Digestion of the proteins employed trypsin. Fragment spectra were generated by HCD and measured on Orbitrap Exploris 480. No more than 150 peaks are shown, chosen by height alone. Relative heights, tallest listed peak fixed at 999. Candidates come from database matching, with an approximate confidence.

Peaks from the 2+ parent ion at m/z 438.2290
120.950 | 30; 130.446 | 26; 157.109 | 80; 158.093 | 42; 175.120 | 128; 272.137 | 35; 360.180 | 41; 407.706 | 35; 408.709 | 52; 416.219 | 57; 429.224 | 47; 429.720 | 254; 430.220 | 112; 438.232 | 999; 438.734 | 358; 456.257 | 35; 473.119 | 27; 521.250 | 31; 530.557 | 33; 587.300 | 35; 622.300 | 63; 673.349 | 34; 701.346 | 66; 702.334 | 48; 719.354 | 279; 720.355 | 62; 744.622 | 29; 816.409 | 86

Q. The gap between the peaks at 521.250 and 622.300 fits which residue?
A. The step is 101.050; threonine (T) has residue mass 101.048 and matches it.

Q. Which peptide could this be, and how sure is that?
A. RPTTMNR (confidence 99%)

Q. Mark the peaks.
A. 157.109 = y1-H2O; 158.093 = y1-NH3; 175.120 = y1; 272.137 = y2-NH3; 360.180 = y6(2+); 429.224 = precursor-H2O(2+); 429.720 = precursor-NH3(2+); 430.220 = precursor-NH3(2+) iso1; 438.232 = precursor(2+); 438.734 = precursor(2+) iso1; 456.257 = b4; 521.250 = y4; 587.300 = b5; 622.300 = y5; 673.349 = a6; 701.346 = b6; 702.334 = y6-NH3; 719.354 = y6; 720.355 = y6 iso1

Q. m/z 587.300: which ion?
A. Ion: b5. m/z: 587.300. Corresponds to the first 5 residues (RPTTM), charge 1+.

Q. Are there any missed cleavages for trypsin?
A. No, none.

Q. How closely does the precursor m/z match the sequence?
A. A theoretical m/z of 438.2294 puts the error at -1.0 ppm.

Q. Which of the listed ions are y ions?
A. y1, y4, y5 and y6.